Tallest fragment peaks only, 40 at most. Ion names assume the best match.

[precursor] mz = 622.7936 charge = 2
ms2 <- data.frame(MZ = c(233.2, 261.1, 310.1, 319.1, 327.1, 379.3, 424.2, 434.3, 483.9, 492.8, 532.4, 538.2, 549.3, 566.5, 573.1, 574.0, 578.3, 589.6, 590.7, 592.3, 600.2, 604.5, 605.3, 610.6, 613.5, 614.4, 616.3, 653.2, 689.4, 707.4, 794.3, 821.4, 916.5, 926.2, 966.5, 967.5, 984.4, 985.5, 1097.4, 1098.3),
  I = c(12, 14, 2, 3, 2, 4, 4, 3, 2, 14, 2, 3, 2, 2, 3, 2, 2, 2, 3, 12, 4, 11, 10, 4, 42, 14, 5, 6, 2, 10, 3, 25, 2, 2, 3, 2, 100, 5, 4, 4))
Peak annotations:
- 319.1: y3 +ATK
- 434.3: y4 +D
- 592.3: y6 +GT
- 707.4: y7 +D
- 821.4: y8 +N
- 984.4: y9 +Y
- 492.8: y9 2+
- 1097.4: y10 +L
- 549.3: y10 2+
- 261.1: b2 +FL
- 424.2: b3 +Y
- 538.2: b4 +N
- 653.2: b5 +D
- 926.2: b8 +GTD
- 1098.3: b10 +AT
- 966.5: y9-H2O
- 483.9: y9-H2O 2+
- 794.3: b7-NH3
- 233.2: a2
- 613.5: prec-H2O 2+
- 985.5: y9 isotope
Likeliest peptide: FLYNDGTDATK (prob. 99%)
Formula: C55H81N13O20
Calculated monoisotopic mass: 1243.5721 Da
Error: +0.5 ppm
Matched intensity: 78%
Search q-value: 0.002
Protein match: Oligopeptide transport system substrate-binding protein (SAMN02745229_00303, A0A1M5QH46)
Measured neutral mass: 1243.573 Da
Specificity: one end was not made by the enzyme
Order taken from the database: G6-T7, A9-T10

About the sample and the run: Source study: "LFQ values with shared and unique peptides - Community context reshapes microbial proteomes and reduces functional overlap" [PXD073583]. Experimental condition: medium: YCFA medium. Enzymatic digestion was performed using trypsin. The technique used to fragment the peptides was CID. Expect fragment mass errors of up to 0.5 m/z.